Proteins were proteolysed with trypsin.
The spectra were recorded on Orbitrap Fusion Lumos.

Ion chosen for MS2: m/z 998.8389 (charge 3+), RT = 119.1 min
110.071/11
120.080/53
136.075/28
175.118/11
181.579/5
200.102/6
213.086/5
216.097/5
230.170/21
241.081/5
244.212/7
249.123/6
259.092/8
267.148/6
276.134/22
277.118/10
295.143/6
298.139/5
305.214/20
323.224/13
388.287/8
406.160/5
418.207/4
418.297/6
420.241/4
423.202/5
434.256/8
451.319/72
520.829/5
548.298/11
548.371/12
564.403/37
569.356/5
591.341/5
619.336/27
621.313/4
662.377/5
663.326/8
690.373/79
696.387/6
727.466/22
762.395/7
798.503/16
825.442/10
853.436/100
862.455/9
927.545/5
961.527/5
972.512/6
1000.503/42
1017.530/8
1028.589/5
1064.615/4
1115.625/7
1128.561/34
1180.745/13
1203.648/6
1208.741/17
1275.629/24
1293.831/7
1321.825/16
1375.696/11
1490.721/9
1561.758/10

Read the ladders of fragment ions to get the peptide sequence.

A precursor at m/z 998.8389 with charge 3+ means a neutral mass of 2993.495 Da.

y series, read from the C-terminus, beginning at water plus a proton (19.018):
y1 451.319: +432.301 = K(+304.21)
y2 564.403: +113.084 = L/I
y3 727.466: +163.063 = Y
y4 798.503: +71.037 = A
y5 927.545: +129.042 = E
y6 1028.589: +101.044 = T
y7 1115.625: +87.036 = S
MH+ exceeds the last y ion by 1878.88, corresponding to an unassigned stretch

Start at 1.007 (a proton) and follow the b series from the N-terminus:
b1 434.256: +433.249 = E with the terminal +304.21
b2 548.298: +114.042 = N
b3 619.336: +71.038 = A
b4 690.373: +71.037 = A
b5 853.436: +163.063 = Y
b6 1000.503: +147.067 = F
b7 1128.561: +128.058 = Q
b8 1275.629: +147.068 = F

b 1275.629 plus y 1115.625 differs from the neutral mass plus two protons by 604.26 = an unassigned stretch

From these steps alone: (tmtpro)-ENAAYFQF[604.26 Da]STEAYLK(tmtpro). Each L may be isoleucine.

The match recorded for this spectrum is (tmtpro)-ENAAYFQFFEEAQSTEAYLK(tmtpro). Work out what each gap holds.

Gap 604.26 -> FEEAQ (604.249)
Total: 2993.494 Da calculated, 2993.495 Da from the precursor.

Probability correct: 99%
Fragment annotation: 120.080 = Imm-F; 136.075 = Imm-Y; 200.102 = int. AQ; 216.097 = int. QS; 241.081 = int. EE-18; 249.123 = int. FE-28; 259.092 = int. EE; 267.148 = int. FF-28; 276.134 = int. FQ; 277.118 = int. FE; 295.143 = int. FF; 305.214 = whole tag; 406.160 = int. FEE; 423.202 = int. FQF; 434.256 = b1; 451.319 = y1; 548.298 = b2; 564.403 = y2; 591.341 = a3; 619.336 = b3; 662.377 = a4; 690.373 = b4; 727.466 = y3; 798.503 = y4; 825.442 = a5; 853.436 = b5; 927.545 = y5; 972.512 = a6; 1000.503 = b6; 1028.589 = y6; 1115.625 = y7; 1128.561 = b7; 1275.629 = b8